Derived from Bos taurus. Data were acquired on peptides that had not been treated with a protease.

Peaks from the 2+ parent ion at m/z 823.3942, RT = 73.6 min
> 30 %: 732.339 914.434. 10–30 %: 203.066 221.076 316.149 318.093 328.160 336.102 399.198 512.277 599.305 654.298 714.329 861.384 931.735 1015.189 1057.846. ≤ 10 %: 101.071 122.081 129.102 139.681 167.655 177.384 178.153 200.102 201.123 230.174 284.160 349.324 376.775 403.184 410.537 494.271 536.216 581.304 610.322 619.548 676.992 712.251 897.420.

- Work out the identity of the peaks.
  221.076 y2, 336.102 y3, 536.216 y5, 732.339 y7, 861.384 y8, 200.102 b2, 328.160 b3, 399.198 b4, 512.277 b5, 599.305 b6, 914.434 b8, 203.066 y2-H2O, 318.093 y3-H2O, 714.329 y7-H2O, 494.271 b5-H2O, 581.304 b6-H2O, 897.420 b8-NH3, 201.123 int. LS, 284.160 int. PVS, 316.149 int. SLD, 403.184 int. SLDS, 101.071 immonium Q

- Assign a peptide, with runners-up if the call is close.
  1. AQQALSWEPVSLDSD, 99%

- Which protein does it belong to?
  Interferon gamma receptor 2 (IFNGR2, A0A3Q1MMH6), residues 75 to 89.

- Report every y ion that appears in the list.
  y2, y3, y5, y7 and y8.

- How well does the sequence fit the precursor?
  Since the calculated m/z is 823.3888, the error works out to +6.5 ppm.

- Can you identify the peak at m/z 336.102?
  Ion: y3. m/z: 336.102. Corresponds to the last 3 residues (DSD), charge 1+.